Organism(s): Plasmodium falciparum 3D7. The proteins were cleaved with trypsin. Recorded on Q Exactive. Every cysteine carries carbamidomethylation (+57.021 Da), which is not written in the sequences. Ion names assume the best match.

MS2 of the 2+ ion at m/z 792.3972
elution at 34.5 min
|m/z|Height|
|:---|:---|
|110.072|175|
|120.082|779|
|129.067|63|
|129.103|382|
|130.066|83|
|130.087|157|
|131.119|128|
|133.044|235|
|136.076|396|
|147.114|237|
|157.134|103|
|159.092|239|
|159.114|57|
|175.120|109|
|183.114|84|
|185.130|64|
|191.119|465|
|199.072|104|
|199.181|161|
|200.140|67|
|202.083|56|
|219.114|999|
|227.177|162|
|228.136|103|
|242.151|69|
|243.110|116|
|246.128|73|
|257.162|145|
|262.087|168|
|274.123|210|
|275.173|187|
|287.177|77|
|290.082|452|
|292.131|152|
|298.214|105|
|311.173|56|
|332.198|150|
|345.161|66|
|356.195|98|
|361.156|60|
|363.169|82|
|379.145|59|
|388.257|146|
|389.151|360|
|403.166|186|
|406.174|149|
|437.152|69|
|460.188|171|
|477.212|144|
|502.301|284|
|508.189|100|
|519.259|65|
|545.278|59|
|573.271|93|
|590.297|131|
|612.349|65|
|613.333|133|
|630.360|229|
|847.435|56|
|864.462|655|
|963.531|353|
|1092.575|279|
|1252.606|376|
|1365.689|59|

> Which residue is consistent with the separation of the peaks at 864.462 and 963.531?
The gap equals 99.069 and corresponds to valine (V), which has a residue mass of 99.068.

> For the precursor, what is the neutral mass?
1582.780 Da = 2 × (m/z − 1.00728).

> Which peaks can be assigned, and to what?
y1 +K: 147.114
y2 +Q: 275.173
y3 +I: 388.257
y4 +N: 502.301
y5 +Q: 630.360
y7 +AY: 864.462
y8 +V: 963.531
y9 +E: 1092.575
y10 +C: 1252.606
y11 +I: 1365.689
b2 +FA: 219.114
b3 +I: 332.198
y1-H2O: 129.103
y1-NH3: 130.087
y2-H2O: 257.162
y5-NH3: 613.333
y7-NH3: 847.435
a2: 191.119
internal AI-CO: 157.134
internal AI: 185.130
internal NI-CO: 200.140
internal NI: 228.136
internal IQ: 242.151
internal QN: 243.110
internal IC-CO: 246.128
internal CE-CO: 262.087
internal IC: 274.123
internal CE: 290.082
internal YQ: 292.131
internal AIC: 345.161
internal QNI: 356.195
internal AYQ: 363.169
internal CEV: 389.151
internal ICE: 403.166
internal YQN: 406.174
internal CEVA: 460.188
internal AYQN: 477.212
internal YQNI: 519.259
imm F: 120.082
imm C(cam): 133.044
imm Y: 136.076

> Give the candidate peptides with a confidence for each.
FAICEVAYQNIQK
Estimated confidence: 99%
Lower-ranked matches: none